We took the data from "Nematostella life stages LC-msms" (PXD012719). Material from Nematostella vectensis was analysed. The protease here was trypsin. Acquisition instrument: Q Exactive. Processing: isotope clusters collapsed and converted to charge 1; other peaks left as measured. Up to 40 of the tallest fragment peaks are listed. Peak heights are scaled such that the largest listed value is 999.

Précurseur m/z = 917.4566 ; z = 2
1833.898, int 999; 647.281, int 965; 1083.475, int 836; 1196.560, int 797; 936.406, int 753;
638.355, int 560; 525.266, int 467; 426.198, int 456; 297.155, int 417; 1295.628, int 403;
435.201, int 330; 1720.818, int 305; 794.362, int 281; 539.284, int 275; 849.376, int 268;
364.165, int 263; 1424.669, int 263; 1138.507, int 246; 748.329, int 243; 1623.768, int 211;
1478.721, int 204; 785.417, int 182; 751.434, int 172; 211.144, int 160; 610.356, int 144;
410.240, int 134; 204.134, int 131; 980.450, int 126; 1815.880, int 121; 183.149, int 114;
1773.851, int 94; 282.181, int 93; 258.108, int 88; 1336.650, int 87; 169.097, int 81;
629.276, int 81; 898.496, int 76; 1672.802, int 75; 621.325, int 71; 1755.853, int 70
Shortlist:
  IPAQEVLFSTTPDAC(cam)GK, 0.99
Modified residues: carbamidomethylation on C15
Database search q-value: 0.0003
Organism: Nematostella vectensis
Neutral mass: 1832.899 Da
Assigned peaks: {"int(PA)": 169.097, "a2": 183.149, "y2": 204.134, "b2": 211.144, "int(QE)": 258.108, "b3": 282.181, "int(PAQ)": 297.155, "y3": 364.165, "b4": 410.240, "int(PAQE)": 426.198, "y4": 435.201, "int(PAQEV)": 525.266, "b5": 539.284, "a6": 610.356, "b6-NH3": 621.325, "y6-H2O": 629.276, "b6": 638.355, "y6": 647.281, "y7": 748.329, "b7": 751.434, "y8": 849.376, "b8": 898.496, "y9": 936.406, "y10": 1083.475, "y11": 1196.560, "y12": 1295.628, "y13": 1424.669, "y15": 1623.768, "y16": 1720.818, "prec": 1833.898}